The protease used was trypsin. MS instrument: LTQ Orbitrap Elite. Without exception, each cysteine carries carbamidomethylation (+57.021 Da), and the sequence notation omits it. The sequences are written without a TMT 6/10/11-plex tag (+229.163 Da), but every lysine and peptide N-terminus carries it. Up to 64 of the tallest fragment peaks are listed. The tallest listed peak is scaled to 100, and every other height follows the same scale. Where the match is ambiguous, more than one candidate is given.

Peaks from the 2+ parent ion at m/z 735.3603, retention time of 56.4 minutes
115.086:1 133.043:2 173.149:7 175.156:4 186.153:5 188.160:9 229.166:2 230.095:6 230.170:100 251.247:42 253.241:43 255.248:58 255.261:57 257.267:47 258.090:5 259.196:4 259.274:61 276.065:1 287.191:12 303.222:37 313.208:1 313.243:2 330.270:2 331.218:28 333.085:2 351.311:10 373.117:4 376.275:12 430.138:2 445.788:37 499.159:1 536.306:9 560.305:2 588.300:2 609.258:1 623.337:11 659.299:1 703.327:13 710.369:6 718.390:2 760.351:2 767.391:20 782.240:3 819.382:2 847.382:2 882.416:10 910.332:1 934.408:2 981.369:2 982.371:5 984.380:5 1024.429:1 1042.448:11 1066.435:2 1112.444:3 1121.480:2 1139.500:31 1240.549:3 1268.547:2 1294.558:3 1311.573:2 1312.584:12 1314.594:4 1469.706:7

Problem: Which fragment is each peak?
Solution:
ion	m/z
y1	376.275
y2	536.306
y3	623.337
y4	710.369
y5	767.391
y6	882.416
y7	1042.448
y8	1139.500
b1	331.218
b3	588.300
b4	703.327
b5	760.351
b6	847.382
b7	934.408
y7-H2O	1024.429
y8-H2O	1121.480
a1	303.222
a3	560.305
a6	819.382
precursor	1469.706
internal-CDG	333.085
internal-PCD	373.117
internal-PCDG	430.138
Imm-C(cam)	133.043
tag ion	230.170

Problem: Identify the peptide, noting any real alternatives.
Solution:
1. TPCDGSSCK: 0.99